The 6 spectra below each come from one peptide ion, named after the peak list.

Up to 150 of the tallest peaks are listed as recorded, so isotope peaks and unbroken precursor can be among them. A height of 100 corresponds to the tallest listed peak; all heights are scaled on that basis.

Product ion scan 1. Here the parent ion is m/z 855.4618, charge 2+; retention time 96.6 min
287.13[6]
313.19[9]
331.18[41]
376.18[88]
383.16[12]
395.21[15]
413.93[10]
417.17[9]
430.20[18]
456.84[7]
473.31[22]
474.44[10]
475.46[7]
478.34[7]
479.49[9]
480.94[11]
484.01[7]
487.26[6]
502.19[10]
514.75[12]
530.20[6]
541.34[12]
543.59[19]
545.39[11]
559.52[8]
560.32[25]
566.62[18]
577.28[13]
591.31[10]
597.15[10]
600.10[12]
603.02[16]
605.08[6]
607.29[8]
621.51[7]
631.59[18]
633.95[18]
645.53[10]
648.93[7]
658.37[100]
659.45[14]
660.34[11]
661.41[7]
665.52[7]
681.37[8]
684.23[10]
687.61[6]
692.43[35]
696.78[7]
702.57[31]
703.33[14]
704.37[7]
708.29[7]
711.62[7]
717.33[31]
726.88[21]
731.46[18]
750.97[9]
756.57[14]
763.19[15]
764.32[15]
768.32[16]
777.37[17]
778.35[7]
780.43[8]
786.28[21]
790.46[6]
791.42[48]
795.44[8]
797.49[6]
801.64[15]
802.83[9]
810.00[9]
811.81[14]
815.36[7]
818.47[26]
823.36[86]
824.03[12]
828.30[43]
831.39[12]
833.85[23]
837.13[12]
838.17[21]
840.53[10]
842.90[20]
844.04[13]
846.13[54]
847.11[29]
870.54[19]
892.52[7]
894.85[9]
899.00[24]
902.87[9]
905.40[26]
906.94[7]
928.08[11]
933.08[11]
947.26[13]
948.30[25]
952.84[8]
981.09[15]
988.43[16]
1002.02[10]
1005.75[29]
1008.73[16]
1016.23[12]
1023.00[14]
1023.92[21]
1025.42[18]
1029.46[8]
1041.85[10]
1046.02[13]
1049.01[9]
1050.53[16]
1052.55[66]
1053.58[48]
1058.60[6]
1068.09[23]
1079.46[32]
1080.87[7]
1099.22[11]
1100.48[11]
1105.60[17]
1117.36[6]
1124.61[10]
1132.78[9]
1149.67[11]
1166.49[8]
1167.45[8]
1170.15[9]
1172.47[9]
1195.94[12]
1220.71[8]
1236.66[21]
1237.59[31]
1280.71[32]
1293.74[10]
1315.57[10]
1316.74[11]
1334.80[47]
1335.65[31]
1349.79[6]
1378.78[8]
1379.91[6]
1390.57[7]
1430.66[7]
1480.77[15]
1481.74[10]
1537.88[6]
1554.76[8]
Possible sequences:
#1 (tmt)-TVIDC(cam)SISNDK(tmt), probability 99%
Mods: a TMT 6/10/11-plex tag on the N-terminus, carbamidomethylation on C5 and a TMT 6/10/11-plex tag on K11; Molecular formula: C66[13C]8H126N16[15N]2O25S; Explained intensity: 29%; Measured neutral mass: 1708.909 Da; Stretches of unproven order: N9-D10
Identified fragments: 331.18 [b1+], 376.18 [y1+], 430.20 [b2+], 473.31 [y2-H2O+], 543.59 [b3+], 658.37 [b4+], 659.45 [b4+ isotope], 692.43 [y4+], 790.46 [a5+], 818.47 [b5+], 846.13 [prec-H2O++], 892.52 [y6+], 905.40 [b6+], 1052.55 [y7+], 1053.58 [y7+ isotope], 1105.60 [b8+], 1280.71 [y9+], 1316.74 [b10-H2O+], 1334.80 [b10+], 1335.65 [b10+ isotope]

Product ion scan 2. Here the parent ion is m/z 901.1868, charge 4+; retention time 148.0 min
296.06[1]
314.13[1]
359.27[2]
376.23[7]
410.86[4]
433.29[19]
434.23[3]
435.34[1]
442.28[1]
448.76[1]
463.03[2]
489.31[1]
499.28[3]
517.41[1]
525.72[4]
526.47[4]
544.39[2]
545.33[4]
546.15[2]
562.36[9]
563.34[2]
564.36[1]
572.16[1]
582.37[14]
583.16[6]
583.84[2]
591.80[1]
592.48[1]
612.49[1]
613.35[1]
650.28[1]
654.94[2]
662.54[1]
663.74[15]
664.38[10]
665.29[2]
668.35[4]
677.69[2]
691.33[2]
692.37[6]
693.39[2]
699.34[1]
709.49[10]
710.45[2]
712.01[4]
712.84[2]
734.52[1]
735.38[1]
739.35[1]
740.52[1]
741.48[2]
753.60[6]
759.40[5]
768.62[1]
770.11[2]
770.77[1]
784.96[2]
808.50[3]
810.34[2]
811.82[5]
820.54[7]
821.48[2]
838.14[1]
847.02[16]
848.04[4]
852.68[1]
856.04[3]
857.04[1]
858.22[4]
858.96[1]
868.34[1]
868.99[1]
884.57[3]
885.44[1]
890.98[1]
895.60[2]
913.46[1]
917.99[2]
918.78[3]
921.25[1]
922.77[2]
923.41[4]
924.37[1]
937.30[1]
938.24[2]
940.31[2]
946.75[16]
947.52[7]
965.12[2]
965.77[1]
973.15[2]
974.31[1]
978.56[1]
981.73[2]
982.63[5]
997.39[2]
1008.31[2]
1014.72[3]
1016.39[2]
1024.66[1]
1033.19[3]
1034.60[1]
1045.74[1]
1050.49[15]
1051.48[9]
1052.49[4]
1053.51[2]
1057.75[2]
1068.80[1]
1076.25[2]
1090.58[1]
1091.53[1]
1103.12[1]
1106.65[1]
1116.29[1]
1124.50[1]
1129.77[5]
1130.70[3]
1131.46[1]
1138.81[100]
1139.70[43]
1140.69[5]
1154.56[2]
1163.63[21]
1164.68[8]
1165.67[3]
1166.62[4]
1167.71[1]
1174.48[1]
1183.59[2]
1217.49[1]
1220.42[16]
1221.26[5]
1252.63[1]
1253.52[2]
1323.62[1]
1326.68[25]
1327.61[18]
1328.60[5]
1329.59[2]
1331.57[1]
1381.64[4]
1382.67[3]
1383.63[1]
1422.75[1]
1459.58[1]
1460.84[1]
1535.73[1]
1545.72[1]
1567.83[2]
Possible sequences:
#1 (tmt)-SDLFQDDLYPDTAGPEAALEAEEWFEGK(tmt), probability 99%
Mods: a TMT 6/10/11-plex tag on the N-terminus and a TMT 6/10/11-plex tag on K28; Molecular formula: C157[13C]8H239N33[15N]2O55; Explained intensity: 51%; Measured neutral mass: 3600.718 Da; Stretches of unproven order: S1-Q5, P10-A13, P15-E23
Identified fragments: 359.27 [y1-NH3+], 376.23 [y1+], 433.29 [y2+], 434.23 [y2+ isotope], 562.36 [y3+], 563.34 [y3+ isotope], 582.37 [b8++], 663.74 [b9++], 664.38 [a4+], 691.33 [y4-H2O+], 709.49 [y4+], 710.45 [y4+ isotope], 820.54 [b5+], 821.48 [b5+ isotope], 884.57 [b14++], 895.60 [y5+], 917.99 [y14++], 946.75 [y15++], 1050.49 [b7+], 1051.48 [b7+ isotope], 1138.81 [y19++], 1163.63 [b8+], 1164.68 [b8+ isotope], 1220.42 [y20++], 1326.68 [b9+], 1327.61 [b9+ isotope]

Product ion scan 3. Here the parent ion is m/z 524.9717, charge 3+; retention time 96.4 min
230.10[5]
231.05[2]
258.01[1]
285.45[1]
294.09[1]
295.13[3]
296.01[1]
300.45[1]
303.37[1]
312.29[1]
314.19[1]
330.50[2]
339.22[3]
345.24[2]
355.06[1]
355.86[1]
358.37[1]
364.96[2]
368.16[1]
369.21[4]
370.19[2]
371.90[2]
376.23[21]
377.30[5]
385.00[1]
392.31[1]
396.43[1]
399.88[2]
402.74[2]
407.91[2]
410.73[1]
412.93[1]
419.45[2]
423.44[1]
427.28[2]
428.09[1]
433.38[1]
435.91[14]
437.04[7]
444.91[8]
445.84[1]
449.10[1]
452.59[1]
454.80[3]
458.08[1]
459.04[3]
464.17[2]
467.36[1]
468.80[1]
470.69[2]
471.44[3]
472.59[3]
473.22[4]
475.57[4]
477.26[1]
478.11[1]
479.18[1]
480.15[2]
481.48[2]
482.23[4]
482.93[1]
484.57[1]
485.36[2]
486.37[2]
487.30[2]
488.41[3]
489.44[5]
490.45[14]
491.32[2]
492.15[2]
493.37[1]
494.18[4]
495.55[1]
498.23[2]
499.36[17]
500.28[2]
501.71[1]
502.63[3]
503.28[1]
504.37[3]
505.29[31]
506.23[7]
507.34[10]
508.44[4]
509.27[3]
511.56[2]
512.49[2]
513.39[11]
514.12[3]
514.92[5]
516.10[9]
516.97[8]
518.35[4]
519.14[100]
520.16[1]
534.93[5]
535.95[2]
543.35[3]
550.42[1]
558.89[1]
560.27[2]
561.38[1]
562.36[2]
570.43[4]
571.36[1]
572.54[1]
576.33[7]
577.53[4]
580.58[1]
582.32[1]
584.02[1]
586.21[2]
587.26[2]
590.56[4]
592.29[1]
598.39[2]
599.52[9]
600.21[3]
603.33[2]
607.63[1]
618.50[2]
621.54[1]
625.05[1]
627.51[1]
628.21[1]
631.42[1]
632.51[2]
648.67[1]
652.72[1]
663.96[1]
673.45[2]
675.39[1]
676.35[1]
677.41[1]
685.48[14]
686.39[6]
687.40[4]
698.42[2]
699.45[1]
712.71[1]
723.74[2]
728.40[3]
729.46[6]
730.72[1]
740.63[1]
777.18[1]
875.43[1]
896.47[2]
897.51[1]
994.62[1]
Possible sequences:
#1 (tmt)-NLIDPNTAEK(tmt), probability 99%
Mods: a TMT 6/10/11-plex tag on the N-terminus and a TMT 6/10/11-plex tag on K10; Molecular formula: C63[13C]8H119N15[15N]2O22; Explained intensity: 47%; Measured neutral mass: 1571.893 Da; Stretches of unproven order: N1-I3, P5-N6
Identified fragments: 376.23 [y1+], 377.30 [y1+ isotope], 435.91 [y6-H2O++], 444.91 [y6++], 490.45 [b7-H2O++], 499.36 [b7++], 505.29 [y2+], 506.23 [y2+ isotope], 519.14 [prec-H2O+++], 570.43 [b3+], 571.36 [b3+ isotope], 576.33 [y3+], 599.52 [b9++], 685.48 [b4+], 686.39 [b4+ isotope], 896.47 [b6+], 897.51 [b6+ isotope]

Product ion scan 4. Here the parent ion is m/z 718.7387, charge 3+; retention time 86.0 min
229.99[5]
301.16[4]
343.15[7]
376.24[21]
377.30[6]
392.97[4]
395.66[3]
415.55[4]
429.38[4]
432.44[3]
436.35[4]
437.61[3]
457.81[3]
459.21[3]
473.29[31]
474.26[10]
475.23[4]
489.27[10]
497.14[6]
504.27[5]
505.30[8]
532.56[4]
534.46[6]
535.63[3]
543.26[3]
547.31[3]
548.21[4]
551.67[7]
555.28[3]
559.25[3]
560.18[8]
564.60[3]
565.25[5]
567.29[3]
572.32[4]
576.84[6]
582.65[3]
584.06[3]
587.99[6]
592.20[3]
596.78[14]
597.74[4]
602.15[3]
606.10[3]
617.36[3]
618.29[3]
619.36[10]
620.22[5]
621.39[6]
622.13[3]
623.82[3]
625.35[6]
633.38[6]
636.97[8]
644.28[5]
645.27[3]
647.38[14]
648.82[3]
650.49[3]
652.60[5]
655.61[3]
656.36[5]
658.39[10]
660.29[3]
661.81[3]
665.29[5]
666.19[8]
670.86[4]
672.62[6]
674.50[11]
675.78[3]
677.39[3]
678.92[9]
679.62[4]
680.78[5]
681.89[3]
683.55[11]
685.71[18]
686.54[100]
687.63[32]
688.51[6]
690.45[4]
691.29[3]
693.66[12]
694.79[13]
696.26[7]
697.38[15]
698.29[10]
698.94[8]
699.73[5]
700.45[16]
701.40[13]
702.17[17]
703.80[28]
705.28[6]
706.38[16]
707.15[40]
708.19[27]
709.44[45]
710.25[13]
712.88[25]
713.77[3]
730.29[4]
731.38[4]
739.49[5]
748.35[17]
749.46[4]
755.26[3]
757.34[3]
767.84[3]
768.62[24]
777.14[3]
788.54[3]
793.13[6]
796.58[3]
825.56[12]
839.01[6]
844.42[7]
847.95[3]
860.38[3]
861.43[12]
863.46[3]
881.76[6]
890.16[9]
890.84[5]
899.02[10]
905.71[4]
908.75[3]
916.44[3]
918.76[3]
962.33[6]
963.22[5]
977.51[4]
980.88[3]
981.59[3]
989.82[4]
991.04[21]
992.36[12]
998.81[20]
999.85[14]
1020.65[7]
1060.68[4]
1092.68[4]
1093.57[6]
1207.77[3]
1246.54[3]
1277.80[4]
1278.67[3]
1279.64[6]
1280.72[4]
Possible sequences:
#1 (tmt)-NK(tmt)EFSQTLENEK(tmt), probability 99%
Mods: a TMT 6/10/11-plex tag on the N-terminus, a TMT 6/10/11-plex tag on K2 and a TMT 6/10/11-plex tag on K12; Molecular formula: C86[13C]12H159N20[15N]3O30; Explained intensity: 20%; Measured neutral mass: 2153.194 Da; Stretches of unproven order: N1-F4, S5-Q6
Identified fragments: 376.24 [y1+], 377.30 [y1+ isotope], 489.27 [b4++], 505.30 [y2+], 596.78 [b6++], 619.36 [y3+], 620.22 [y3+ isotope], 647.38 [b7++], 683.55 [b2-H2O+], 694.79 [b8-H2O++], 703.80 [b8++], 712.88 [prec-H2O+++], 748.35 [y4+], 749.46 [y4+ isotope], 768.62 [b9++], 825.56 [b10++], 861.43 [y5+], 890.16 [b11++], 977.51 [b4+]

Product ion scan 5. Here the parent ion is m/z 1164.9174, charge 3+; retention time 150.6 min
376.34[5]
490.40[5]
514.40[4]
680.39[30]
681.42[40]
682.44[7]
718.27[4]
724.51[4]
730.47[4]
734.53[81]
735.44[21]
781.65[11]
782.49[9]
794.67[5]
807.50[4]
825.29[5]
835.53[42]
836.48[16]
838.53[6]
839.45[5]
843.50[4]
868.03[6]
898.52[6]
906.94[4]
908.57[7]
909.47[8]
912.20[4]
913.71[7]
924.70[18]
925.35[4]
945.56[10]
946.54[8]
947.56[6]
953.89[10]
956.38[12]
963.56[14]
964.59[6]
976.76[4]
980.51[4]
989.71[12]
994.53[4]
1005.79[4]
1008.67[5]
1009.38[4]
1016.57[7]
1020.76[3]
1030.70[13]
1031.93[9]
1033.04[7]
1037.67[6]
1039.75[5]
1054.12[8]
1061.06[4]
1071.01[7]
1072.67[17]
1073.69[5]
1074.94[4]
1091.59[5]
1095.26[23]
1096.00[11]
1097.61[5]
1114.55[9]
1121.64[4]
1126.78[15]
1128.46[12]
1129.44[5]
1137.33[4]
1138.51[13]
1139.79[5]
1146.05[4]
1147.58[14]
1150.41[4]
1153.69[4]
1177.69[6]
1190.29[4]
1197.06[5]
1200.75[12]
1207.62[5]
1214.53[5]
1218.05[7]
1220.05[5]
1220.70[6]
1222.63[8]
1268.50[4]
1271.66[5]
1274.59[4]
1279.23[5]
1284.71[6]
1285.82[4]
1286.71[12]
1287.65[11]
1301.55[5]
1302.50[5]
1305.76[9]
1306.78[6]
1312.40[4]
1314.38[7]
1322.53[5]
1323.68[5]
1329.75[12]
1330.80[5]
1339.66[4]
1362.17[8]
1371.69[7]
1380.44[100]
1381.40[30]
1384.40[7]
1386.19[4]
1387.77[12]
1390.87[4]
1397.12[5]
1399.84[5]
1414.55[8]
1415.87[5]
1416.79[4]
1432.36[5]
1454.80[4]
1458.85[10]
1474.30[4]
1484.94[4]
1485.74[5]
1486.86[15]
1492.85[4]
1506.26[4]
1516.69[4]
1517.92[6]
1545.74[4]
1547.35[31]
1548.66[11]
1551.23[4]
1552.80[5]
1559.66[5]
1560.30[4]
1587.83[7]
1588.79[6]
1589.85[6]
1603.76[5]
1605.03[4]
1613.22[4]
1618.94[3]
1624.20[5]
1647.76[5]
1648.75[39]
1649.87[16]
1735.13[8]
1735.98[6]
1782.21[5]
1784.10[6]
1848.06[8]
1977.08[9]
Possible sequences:
#1 (tmt)-GLNPLNAYSDLAEFLETEC(cam)YQTPFNK(tmt), probability 99%
Mods: a TMT 6/10/11-plex tag on the N-terminus, carbamidomethylation on C19 and a TMT 6/10/11-plex tag on K26; Molecular formula: C152[13C]8H240N34[15N]2O49S; Explained intensity: 41%; Measured neutral mass: 3491.730 Da; Stretches of unproven order: G1-L2, P4-L5, S9-L11, P23-F24
Identified fragments: 376.34 [y1+], 490.40 [y2+], 514.40 [b3+], 724.51 [b5+], 734.53 [y4+], 735.44 [y4+ isotope], 835.53 [y5+], 836.48 [y5+ isotope], 838.53 [b6+], 868.03 [b14++], 909.47 [b7+], 924.70 [b15++], 945.56 [y6-H2O+], 953.89 [y13++], 963.56 [y6+], 964.59 [y6+ isotope], 1030.70 [b17-H2O++], 1072.67 [b8+], 1073.69 [b8+ isotope], 1095.26 [b18-H2O++], 1126.78 [y7+], 1286.71 [y8+], 1287.65 [y8+ isotope], 1329.75 [b21++], 1380.44 [b22++], 1387.77 [b11+], 1415.87 [y9+], 1416.79 [y9+ isotope], 1458.85 [b12+], 1547.35 [y24++], 1587.83 [b13+], 1588.79 [b13+ isotope], 1848.06 [b15+], 1977.08 [b16+]

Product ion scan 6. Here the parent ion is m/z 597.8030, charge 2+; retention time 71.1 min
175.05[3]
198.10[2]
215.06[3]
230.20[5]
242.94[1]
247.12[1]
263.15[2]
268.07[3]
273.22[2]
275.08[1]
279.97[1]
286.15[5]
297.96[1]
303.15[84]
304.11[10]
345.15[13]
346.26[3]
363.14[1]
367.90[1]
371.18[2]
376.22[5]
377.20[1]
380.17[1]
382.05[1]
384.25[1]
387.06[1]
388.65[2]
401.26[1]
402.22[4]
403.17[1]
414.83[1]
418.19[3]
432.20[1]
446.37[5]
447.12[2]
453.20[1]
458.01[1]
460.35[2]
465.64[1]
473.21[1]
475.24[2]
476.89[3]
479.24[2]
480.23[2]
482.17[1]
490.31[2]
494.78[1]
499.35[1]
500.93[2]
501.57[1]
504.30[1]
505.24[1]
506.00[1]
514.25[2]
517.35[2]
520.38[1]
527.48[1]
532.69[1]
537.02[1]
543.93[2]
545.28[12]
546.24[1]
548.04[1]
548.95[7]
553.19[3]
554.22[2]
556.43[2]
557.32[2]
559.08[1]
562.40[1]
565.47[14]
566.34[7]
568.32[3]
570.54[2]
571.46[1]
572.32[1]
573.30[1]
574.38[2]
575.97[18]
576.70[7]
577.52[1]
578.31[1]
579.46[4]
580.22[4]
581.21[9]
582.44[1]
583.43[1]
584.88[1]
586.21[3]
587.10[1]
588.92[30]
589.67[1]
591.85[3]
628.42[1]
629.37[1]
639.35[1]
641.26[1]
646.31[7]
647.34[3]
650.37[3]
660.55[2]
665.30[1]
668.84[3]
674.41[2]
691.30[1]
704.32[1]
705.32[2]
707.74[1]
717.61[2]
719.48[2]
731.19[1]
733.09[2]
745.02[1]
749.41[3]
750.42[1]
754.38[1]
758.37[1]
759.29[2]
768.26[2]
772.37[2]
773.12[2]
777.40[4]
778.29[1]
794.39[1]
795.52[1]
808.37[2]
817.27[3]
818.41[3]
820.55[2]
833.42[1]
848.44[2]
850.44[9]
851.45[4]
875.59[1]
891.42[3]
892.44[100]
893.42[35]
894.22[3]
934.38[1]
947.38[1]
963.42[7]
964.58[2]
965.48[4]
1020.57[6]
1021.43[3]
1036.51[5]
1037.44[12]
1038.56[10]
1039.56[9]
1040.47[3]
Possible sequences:
#1 (tmt)-DTVTMDAGR, probability 99%
Mods: a TMT 6/10/11-plex tag on the N-terminus; Molecular formula: C45[13C]4H84N13[15N]O18S; Explained intensity: 52%; Measured neutral mass: 1193.591 Da; Stretches of unproven order: T2-V3
Identified fragments: 175.05 [y1+], 215.06 [y2-NH3+], 286.15 [y3-NH3+], 303.15 [y3+], 345.15 [b1+], 517.35 [a3+], 545.28 [b3+], 546.24 [b3+ isotope], 588.92 [prec-H2O++], 646.31 [b4+], 647.34 [b4+ isotope], 650.37 [y6+], 777.40 [b5+], 778.29 [b5+ isotope], 850.44 [y8+], 851.45 [y8+ isotope], 892.44 [b6+], 893.42 [b6+ isotope], 963.42 [b7+], 964.58 [b7+ isotope], 1020.57 [b8+], 1021.43 [b8+ isotope]

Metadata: Organism: Homo sapiens. Protein cleavage by trypsin. Instrument and fragmentation method: Orbitrap Fusion, CID. Fragment masses are of low resolution, good to about 0.5 m/z.